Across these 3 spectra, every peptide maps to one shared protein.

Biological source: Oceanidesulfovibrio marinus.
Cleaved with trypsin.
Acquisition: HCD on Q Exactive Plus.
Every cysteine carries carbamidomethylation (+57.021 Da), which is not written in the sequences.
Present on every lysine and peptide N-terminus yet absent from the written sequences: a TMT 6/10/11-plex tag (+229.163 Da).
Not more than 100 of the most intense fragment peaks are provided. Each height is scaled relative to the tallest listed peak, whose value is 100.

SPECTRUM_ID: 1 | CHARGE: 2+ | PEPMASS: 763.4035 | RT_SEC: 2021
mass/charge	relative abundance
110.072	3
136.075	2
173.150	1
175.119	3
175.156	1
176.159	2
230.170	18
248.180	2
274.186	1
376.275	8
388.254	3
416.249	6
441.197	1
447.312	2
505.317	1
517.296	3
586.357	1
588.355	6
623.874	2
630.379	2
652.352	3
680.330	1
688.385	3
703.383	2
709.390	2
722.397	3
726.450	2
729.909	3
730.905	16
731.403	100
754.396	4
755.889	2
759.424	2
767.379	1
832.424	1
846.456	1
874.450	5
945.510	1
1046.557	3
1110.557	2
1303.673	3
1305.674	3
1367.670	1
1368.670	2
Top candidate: WTLEDM(+15.99)EK, near certain
Fragment ions: 731.40 is precursor-CH4SO++, 230.17 is cleaved tag, 376.28 is y1, 588.36 is y3-CH4SO, 416.25 is b1, 874.45 is b5, 754.40 is precursor-H2O++, 652.35 is y3, 1046.56 is y7-CH4SO, 517.30 is b2, 388.25 is a1, 630.38 is b3, 703.38 is y4-CH4SO, 759.42 is b4, 1110.56 is y7, 945.51 is y6-CH4SO, 832.42 is y5-CH4SO, 505.32 is y2, 767.38 is y4, 846.46 is a5

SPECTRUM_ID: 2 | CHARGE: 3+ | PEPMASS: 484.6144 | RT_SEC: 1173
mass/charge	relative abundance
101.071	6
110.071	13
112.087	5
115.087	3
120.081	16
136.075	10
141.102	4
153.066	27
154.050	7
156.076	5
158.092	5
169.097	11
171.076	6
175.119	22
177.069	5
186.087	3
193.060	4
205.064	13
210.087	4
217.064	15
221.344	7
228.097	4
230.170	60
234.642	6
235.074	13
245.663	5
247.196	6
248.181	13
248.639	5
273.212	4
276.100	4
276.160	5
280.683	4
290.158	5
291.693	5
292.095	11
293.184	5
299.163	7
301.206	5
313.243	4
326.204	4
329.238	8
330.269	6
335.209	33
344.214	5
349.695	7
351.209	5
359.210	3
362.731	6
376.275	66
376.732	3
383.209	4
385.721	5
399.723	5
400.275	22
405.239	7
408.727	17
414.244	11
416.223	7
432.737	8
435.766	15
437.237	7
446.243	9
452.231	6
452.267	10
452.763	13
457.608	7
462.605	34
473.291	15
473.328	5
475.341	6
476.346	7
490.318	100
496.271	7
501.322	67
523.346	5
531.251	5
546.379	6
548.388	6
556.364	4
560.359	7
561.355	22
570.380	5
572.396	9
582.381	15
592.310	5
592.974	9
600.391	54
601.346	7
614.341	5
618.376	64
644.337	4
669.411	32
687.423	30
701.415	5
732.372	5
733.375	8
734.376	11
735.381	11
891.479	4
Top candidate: VATVSM(+15.99)GANK, near certain
Fragment ions: 490.32 is y2, 501.32 is b3, 376.28 is y1, 618.38 is y4, 230.17 is cleaved tag, 600.39 is b4, 669.41 is b5-H2O, 687.42 is b5, 561.36 is y3, 400.28 is b2, 473.29 is y2-NH3, 582.38 is b4-H2O, 217.06 is internal-SM(+15.99)-H2O, 235.07 is internal-SM(+15.99), 205.06 is internal-M(+15.99)G, 292.10 is internal-SM(+15.99)G, 572.40 is a4, 329.24 is b1, 601.35 is y4-NH3, 158.09 is internal-AN-CO, 701.42 is y5-CH4SO, 351.21 is y5-CH4SO++, 177.07 is internal-M(+15.99)G-CO, 473.33 is a3, 245.66 is y2++, 383.21 is y5++, 891.48 is b7, 276.10 is internal-M(+15.99)GA, 186.09 is internal-AN

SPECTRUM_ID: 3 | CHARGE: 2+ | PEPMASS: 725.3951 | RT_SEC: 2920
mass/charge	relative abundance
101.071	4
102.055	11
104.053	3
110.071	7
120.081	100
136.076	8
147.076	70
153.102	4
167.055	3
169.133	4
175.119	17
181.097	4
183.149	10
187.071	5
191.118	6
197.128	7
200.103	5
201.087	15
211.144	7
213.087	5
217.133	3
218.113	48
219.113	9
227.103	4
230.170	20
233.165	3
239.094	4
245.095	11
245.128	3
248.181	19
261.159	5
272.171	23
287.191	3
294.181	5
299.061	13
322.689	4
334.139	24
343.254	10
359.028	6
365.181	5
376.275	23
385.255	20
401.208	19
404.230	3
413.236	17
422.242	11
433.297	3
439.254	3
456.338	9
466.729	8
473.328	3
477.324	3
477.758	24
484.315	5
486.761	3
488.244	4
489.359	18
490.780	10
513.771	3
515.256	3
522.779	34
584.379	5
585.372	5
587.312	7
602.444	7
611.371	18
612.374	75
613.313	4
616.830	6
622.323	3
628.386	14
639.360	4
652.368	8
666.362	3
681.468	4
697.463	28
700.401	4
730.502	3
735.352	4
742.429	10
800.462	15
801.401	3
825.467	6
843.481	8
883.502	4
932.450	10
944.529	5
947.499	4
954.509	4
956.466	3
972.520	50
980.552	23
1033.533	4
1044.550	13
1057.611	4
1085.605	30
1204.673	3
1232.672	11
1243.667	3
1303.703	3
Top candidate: IIGDNTELFAQ, near certain
Fragment ions: 120.08 is immonium F, 147.08 is y1, 972.52 is b7, 218.11 is y2, 1085.61 is b8, 230.17 is cleaved tag, 201.09 is y2-NH3, 628.39 is b4, 102.06 is immonium E, 1232.67 is b9, 343.25 is b1, 742.43 is b5, 456.34 is b2, 843.48 is b6, 825.47 is b6-H2O, 365.18 is y3, 944.53 is a7, 200.10 is y2-H2O, 954.51 is b7-H2O, 1057.61 is a8, 101.07 is immonium Q, 1204.67 is a9, 1303.70 is b10

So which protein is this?
Pyruvate:ferredoxin oxidoreductase (nifJ, A0ABX6NC80).

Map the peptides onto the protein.
IIGDNTELFAQ (438-448), WTLEDMEK (514-521), VATVSMGANK (1041-1050).

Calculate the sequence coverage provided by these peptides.
29 of 1219 residues covered (2%).